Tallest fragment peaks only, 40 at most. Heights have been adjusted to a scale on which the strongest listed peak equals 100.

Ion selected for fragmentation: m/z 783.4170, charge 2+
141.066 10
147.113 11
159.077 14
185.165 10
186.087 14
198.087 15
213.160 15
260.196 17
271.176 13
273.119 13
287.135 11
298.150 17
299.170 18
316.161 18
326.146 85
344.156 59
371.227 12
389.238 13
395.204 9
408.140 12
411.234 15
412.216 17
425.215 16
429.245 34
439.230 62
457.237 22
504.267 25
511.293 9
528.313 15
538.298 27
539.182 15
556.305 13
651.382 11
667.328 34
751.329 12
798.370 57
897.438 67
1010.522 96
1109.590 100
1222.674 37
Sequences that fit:
  GTGGAIVLVMYDEIK, 0.99
Molecular formula: C70H116N16O22S
Mass error: +1.5 ppm
Intensity explained: 90%
Cleavages seen: 12 of 14
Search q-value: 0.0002
From protein: ADP/ATP translocase (PSYICH_LOCUS1589, A0A9P0G7R3)
Residues: 282-296
Fragment assignments:
141.066 10 b2-H2O
147.113 11 y1
159.077 14 b2
185.165 10 int(IV-CO)
186.087 14 int(GGA)
198.087 15 b3-H2O
213.160 15 int(IV)
260.196 17 y2
271.176 13 none
273.119 13 b4
287.135 11 int(TGGA)
298.150 17 none
299.170 18 int(GGAI)
316.161 18 a5
326.146 85 b5-H2O
344.156 59 b5
371.227 12 y3-H2O
389.238 13 y3
395.204 9 none
408.140 12 int(YDE)
411.234 15 none
412.216 17 none
425.215 16 none
429.245 34 a6
439.230 62 b6-H2O
457.237 22 b6
504.267 25 y4
511.293 9 none
528.313 15 a7
538.298 27 b7-H2O
539.182 15 int(MYDE)
556.305 13 b7
651.382 11 b8-H2O
667.328 34 y5
751.329 12 none
798.370 57 y6
897.438 67 y7
1010.522 96 y8
1109.590 100 y9
1222.674 37 y10

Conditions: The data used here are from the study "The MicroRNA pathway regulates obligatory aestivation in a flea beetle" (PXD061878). Sampled organism(s): Psylliodes chrysocephalus. Sample details: material: whole body, adult females (pool of 4). enzyme=trypsin. Instrument used: Q Exactive. Fragmentation used: HCD.